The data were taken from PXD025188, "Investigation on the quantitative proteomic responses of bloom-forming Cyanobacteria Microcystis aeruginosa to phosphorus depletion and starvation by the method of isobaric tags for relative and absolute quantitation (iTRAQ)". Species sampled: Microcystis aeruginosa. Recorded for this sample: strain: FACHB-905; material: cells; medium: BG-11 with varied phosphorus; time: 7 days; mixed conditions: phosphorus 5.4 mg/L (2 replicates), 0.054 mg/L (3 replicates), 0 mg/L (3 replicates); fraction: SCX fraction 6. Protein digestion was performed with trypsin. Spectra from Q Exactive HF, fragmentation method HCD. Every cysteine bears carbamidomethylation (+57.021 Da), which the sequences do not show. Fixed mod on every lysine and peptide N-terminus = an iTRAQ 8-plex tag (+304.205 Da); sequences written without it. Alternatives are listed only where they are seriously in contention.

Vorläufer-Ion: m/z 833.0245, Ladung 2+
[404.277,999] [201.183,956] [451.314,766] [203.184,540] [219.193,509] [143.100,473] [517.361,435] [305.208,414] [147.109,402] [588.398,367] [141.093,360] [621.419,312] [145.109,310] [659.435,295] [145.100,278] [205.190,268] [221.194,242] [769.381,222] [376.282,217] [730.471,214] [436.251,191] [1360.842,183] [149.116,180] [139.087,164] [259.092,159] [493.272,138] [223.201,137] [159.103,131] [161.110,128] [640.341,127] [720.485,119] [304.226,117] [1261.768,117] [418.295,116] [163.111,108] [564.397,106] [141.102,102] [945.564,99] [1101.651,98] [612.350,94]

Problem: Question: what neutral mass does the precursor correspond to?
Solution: Evaluating 2 × (m/z − 1.00728) gives 1664.034 Da.

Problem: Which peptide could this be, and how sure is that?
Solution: VLAAASQVGIK
Estimated probability: 0.99
Competing matches: none in contention

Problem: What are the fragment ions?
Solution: y1 451.314 | y2 564.397 | y3 621.419 | y4 720.485 | y10 1261.768 | b1 404.277 | b2 517.361 | b3 588.398 | b4 659.435 | b5 730.471 | b7 945.564 | b9 1101.651 | a1 376.282 | tag ion 305.208

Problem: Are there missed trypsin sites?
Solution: Zero missed sites.

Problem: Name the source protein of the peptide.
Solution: Diaphorase subunit of the bidirectional hydrogenase (hoxU, B0JIR1), residues 21 to 31.

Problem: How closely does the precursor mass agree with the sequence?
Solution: The calculated value is m/z 833.0296, and the resulting error is -6.1 ppm.

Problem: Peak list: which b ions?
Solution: b1, b2, b3, b4, b5, b7 and b9.